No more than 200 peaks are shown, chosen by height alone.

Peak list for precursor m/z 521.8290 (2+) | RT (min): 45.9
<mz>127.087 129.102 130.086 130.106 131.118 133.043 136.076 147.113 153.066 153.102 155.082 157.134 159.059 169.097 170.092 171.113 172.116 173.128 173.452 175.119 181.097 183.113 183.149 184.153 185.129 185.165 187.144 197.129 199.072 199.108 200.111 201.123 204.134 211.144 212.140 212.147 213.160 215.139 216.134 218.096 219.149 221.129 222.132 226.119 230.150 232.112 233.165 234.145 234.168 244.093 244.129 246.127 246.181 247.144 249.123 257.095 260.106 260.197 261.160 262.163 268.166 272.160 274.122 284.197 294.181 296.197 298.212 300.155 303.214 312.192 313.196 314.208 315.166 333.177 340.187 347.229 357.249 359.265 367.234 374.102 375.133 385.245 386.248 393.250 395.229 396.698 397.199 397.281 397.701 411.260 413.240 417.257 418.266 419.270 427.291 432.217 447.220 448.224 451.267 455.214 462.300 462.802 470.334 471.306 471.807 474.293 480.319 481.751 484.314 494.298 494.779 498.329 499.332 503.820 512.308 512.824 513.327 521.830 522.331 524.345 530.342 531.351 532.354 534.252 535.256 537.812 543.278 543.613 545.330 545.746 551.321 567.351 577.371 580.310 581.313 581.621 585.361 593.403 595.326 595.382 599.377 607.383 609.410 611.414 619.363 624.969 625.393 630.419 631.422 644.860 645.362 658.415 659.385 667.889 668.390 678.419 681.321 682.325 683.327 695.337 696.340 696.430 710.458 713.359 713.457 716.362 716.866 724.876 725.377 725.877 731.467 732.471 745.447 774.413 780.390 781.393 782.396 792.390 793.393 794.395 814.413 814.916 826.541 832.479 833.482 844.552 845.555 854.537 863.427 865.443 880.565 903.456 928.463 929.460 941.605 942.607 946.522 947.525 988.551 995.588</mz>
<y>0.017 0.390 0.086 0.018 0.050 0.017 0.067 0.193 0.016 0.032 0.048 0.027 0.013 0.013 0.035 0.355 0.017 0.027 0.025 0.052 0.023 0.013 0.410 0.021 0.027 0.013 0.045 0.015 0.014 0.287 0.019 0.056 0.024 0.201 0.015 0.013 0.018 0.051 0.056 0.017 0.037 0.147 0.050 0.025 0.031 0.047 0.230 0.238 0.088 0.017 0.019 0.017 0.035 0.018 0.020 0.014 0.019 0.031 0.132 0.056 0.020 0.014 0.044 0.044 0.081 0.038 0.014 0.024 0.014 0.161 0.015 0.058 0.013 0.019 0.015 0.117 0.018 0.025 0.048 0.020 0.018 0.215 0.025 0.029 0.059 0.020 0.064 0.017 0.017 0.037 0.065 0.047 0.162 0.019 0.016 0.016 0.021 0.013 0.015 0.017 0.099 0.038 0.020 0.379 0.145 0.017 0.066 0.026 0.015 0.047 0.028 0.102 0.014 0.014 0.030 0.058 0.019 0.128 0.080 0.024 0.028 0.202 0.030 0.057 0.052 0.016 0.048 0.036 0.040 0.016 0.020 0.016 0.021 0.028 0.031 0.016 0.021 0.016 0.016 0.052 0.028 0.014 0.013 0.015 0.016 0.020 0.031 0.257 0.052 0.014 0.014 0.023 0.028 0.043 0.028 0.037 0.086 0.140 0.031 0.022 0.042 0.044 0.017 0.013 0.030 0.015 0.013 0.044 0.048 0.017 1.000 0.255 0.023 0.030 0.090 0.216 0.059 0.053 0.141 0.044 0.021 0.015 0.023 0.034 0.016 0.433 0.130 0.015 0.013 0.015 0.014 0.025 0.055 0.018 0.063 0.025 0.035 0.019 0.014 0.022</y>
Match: TPITVIAISK [0.99]
PTMs: none | Elemental formula: C48H87N11O14 | Calculated mass: 1041.6434 Da | Precursor error: +0.0 ppm | Explained intensity: 62% | Protein's organism: Sulfurospirillum multivorans | Stretches of unproven order: none
Interpreted peaks:
* 731.467 = y7
* 844.552 = y8
* 183.149 = int PI-CO
* 129.102 = y1-H2O
* 471.306 = y9²⁺
* 171.113 = a2
* 199.108 = b2
* 630.419 = y6
* 732.471 = y7+i
* 234.145 = y2
* 385.245 = a4
* 531.351 = y5
* 211.144 = int PI
* 147.113 = y1
* 418.266 = y4
* 312.192 = b3
* 471.807 = y9²⁺+i
* 845.555 = y8+i
* 521.830 = precursor²⁺
* 347.229 = y3
* 462.300 = y9-H2O²⁺
* 130.086 = y1-NH3
* 294.181 = b3-H2O
* 522.331 = precursor²⁺+i
* 413.240 = b4
* 941.605 = y9
* 395.229 = b4-H2O
* 512.824 = precursor-H2O²⁺
* 314.208 = int ITV
* 201.123 = int TV
* 216.134 = y2-H2O
* 631.422 = y6+i
* 595.382 = int PITVIA
* 215.139 = int IT
* 494.298 = b5-H2O
* 187.144 = int IT-CO
* 696.430 = b7
* 284.197 = a3
* 462.802 = y9-H2O²⁺+i
* 296.197 = int ITV-H2O
* 411.260 = int PITV
* 678.419 = b7-H2O
* 625.393 = b6
* 713.457 = y7-H2O
* 512.308 = b5
* 532.354 = y5+i
* 185.129 = int IA
* 173.128 = int TV-CO
* 157.134 = int IA-CO
* 386.248 = a4+i
* 942.607 = y9+i
* 524.345 = int PITVI
* 181.097 = b2-H2O
* 826.541 = y8-H2O
* 184.153 = int PI-CO+i
* 419.270 = y4+i
* 200.111 = b2+i
* 513.327 = precursor-H2O²⁺+i
* 130.106 = y1-H2O+i
* 213.160 = int VI
* 397.281 = int VIAI
* 172.116 = a2+i
* 427.291 = int ITVI
* 197.129 = int IT-H2O
* 484.314 = a5
* 313.196 = b3+i
* 607.383 = b6-H2O
* 298.212 = int IAI
* 272.160 = int AIS
* 183.113 = int TV-H2O
* 212.147 = int PI+i
* 185.165 = int VI-CO
Looks chimeric with: IC[Carbamidomethyl]VDKNSSLADLVK, 3+, precursor 521.28. Ions: y2 246.181, b2 274.122, y3 359.265, y4 474.293, y5 545.330, y6 658.415, y7 745.447, y8 832.479, y9 946.522

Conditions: The study's record names Sulfurospirillum multivorans and Sulfurospirillum cavolei NBRC 109482. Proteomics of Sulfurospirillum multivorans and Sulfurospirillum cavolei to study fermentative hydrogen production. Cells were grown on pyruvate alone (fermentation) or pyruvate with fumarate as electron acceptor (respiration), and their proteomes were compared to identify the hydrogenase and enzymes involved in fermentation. Recorded for this sample: material: cells; extract: crude extract, short SDS gel cleanup. The proteins underwent trypsin digestion. Peptides were fragmented with HCD and the spectra were recorded on Orbitrap Fusion.